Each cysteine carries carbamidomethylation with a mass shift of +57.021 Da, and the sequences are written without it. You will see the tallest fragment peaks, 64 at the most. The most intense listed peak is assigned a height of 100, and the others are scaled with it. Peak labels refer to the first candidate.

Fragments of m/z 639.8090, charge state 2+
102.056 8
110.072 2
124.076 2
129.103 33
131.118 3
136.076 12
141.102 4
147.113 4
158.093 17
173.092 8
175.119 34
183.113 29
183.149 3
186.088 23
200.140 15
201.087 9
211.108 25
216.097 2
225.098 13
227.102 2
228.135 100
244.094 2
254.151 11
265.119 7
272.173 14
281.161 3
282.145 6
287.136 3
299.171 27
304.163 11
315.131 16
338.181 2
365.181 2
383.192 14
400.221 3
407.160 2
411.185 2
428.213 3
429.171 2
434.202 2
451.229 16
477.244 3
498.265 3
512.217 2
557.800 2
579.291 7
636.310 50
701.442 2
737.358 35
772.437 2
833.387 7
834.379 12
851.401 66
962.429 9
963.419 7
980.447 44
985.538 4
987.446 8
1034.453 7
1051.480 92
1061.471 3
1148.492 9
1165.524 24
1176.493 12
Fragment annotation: 175.119 (y1 +R), 304.163 (y2 +E), 451.229 (y3 +F), 579.291 (y4 +Q), 636.310 (y5 +G), 737.358 (y6 +T), 851.401 (y7 +N), 980.447 (y8 +E), 1051.480 (y9 +A), 1165.524 (y10 +N), 228.135 (b2 +IN), 299.171 (b3 +A), 428.213 (b4 +E), 158.093 (y1-NH3), 287.136 (y2-NH3), 434.202 (y3-NH3), 833.387 (y7-H2O), 834.379 (y7-NH3), 962.429 (y8-H2O), 963.419 (y8-NH3), 1034.453 (y9-NH3), 1148.492 (y10-NH3), 211.108 (b2-NH3), 281.161 (b3-H2O), 282.145 (b3-NH3), 411.185 (b4-NH3), 200.140 (a2), 400.221 (a4), 173.092 (int(AE-CO)), 186.088 (int(NA)), 201.087 (int(AE)), 216.097 (int(NT)), 244.094 (int(EN)), 315.131 (int(NAE)), 429.171 (int(NAEN)), 102.056 (imm(E))
Leading candidate: INAENTGQFER (high)
Modified residues: none
Chemical formula: C53H83N17O20
Calculated mass: 1277.6000 Da
Precursor error: +2.7 ppm
Bond coverage: 10 of 10
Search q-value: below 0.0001
Organism: Paracoccus denitrificans
Observed mass: 1277.603 Da

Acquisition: Organism of origin: Paracoccus denitrificans PD1222. Sample conditions: strain: PD1222; material: cells; time: mid-exponential phase; extract: SDS lysate, tryptic peptides (SP3). Proteins were proteolysed with trypsin. Measured on Q Exactive.